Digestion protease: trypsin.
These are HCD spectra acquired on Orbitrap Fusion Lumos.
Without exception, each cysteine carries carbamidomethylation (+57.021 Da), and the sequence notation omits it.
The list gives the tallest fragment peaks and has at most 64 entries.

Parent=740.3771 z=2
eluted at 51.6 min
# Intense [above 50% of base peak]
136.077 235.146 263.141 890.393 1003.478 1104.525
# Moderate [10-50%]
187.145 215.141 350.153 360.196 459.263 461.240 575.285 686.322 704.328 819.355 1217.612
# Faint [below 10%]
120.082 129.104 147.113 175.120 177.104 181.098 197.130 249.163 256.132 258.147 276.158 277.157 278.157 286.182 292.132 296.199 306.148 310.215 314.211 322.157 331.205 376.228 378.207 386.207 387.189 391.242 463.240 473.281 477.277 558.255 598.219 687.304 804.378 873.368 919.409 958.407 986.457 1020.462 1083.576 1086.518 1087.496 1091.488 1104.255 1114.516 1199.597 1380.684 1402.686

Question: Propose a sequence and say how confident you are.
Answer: VYLTLADENGQEK
Certainty: very high, 99%
Competing matches: nothing close

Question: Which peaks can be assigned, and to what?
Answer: {"147.113": "y1", "276.158": "y2", "461.240": "y4", "575.285": "y5", "704.328": "y6", "819.355": "y7", "890.393": "y8", "1003.478": "y9", "1104.525": "y10", "1217.612": "y11", "1380.684": "y12", "263.141": "b2", "376.228": "b3", "477.277": "b4", "129.104": "y1-H2O", "258.147": "y2-H2O", "386.207": "y3-H2O", "387.189": "y3-NH3", "558.255": "y5-NH3", "686.322": "y6-H2O", "687.304": "y6-NH3", "873.368": "y8-NH3", "986.457": "y9-NH3", "1086.518": "y10-H2O", "1087.496": "y10-NH3", "1199.597": "y11-H2O", "459.263": "b4-H2O", "235.146": "a2", "187.145": "internal LT-CO", "197.130": "internal LT-H2O", "215.141": "internal LT", "249.163": "internal YL-CO", "277.157": "internal YL", "360.196": "internal YLT-H2O", "378.207": "internal YLT", "136.077": "immonium Y"}

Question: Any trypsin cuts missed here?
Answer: No site was missed.

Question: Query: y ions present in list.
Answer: y1, y2, y4, y5, y6, y7, y8, y9, y10, y11 and y12.

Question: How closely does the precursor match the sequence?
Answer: The computed m/z is 740.3699; the error is therefore +9.7 ppm.